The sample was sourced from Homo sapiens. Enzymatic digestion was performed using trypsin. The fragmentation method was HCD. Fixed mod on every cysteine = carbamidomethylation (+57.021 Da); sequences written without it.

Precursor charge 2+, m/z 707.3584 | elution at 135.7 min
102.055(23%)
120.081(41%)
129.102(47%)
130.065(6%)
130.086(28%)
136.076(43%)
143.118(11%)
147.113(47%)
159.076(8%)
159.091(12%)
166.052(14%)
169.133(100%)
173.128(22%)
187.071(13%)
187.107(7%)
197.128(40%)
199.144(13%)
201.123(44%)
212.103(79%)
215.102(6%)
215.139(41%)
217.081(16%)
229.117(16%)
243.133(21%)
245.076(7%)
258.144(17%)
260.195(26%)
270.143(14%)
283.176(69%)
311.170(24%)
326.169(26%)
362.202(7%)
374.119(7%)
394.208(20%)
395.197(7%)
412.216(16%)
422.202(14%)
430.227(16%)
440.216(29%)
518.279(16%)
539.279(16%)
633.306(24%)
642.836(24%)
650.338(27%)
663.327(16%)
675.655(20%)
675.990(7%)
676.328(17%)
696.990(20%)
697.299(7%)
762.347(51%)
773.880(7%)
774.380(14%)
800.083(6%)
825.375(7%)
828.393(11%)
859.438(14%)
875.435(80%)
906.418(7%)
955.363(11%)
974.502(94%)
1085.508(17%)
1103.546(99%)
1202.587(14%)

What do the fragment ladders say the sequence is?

Since the precursor at m/z 707.3584 has charge 2+, its neutral mass is 1412.702 Da.

We read the y series from the C-terminus, starting from water plus a proton (19.018):
y1 147.113: +128.095 = K
y2 260.195: +113.082 = L/I
y4 518.279: +258.084 = possibly E + E
y5 633.306: +115.027 = D
y6 762.347: +129.041 = E
y7 875.435: +113.088 = L/I
y8 974.502: +99.067 = V
y9 1103.546: +129.044 = possibly E
Taking the last y ion from MH+ leaves 310.16 = unidentified residues

b-ion series, N-terminus onward, starting at 1.007 (a proton):
b ion 212.103: +211.096 = maybe N + P; order not shown
b ion 311.170: +99.067 = V
b ion 440.216: +129.046 = possibly E
b ion 539.279: +99.063 = V

Result: [211.096 Da]V[129.046 Da]VLED[258.084 Da]LK, incomplete where a mass is shown. L = Leu or Ile.

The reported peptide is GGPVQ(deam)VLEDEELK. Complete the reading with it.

GGP accounts for the 211.096 gap (calc. 211.096).
Q(deam) accounts for the 129.046 gap (calc. 129.043).
EE accounts for the 258.084 gap (calc. 258.085).
Whole peptide: calculated 1412.703 Da, measured 1412.702.

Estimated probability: 0.99
Assignments: 147.113 is y1, 260.195 is y2, 518.279 is y4, 633.306 is y5, 762.347 is y6, 875.435 is y7, 974.502 is y8, 1103.546 is y9, 650.338 is y11^2, 212.103 is b3, 311.170 is b4, 440.216 is b5, 539.279 is b6, 129.102 is y1-H2O, 130.086 is y1-NH3, 422.202 is b5-H2O, 283.176 is a4, 412.216 is a5, 169.133 is PV-CO internal, 197.128 is PV internal, 201.123 is VQ(deam)-CO internal, 215.139 is LE-CO internal, 217.081 is ED-CO internal, 229.117 is VQ(deam) internal, 243.133 is LE internal, 245.076 is ED internal, 326.169 is PVQ(deam) internal, 374.119 is EDE internal, 102.055 is imm. E